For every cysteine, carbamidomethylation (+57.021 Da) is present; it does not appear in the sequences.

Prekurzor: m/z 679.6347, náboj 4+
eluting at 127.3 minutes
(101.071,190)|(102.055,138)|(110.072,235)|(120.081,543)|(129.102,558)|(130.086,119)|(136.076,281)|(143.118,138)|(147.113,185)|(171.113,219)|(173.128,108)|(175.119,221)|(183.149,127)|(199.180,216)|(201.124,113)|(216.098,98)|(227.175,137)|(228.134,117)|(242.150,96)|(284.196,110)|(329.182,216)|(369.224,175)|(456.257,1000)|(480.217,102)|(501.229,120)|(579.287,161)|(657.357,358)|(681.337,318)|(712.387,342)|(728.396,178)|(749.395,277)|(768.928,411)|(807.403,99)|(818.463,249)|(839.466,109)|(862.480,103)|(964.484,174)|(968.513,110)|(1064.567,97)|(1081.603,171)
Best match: GDTNIKPILQVINIRPITTGN[+0.9840]SPPR, favoured; GDTNIKPILQVIN[+0.9840]IRPITTGNSPPR, outside chance
Protein match: Replication protein A 70 kDa DNA-binding subunit (RPA1, P27694); Position in protein: 17-41; Species: Homo sapiens; Observed mass: 2714.510 Da
Assigned peaks, taking the likeliest candidate: 101.071 = imm. Q | 175.119 = y1 | 329.182 = internal TNI | 369.224 = y3 | 456.257 = y4 | 501.229 = b5 | 712.387 = y13 2+ | 768.928 = y14 2+ | 818.463 = y15 2+ | 839.466 = b8

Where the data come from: Organism of origin: Homo sapiens. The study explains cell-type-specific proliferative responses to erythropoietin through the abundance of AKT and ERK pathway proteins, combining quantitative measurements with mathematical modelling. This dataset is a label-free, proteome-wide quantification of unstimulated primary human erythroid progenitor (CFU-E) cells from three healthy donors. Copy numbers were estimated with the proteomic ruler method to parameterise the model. Recorded for this sample: strain: primary erythroid progenitor (CFU-E) cells; material: whole cell lysate; clinical group: healthy donor; treatment: unstimulated, growth factor deprived; method: label-free LC-MS/MS, Q Exactive. The proteins were cleaved with trypsin. Fragmentation used: HCD.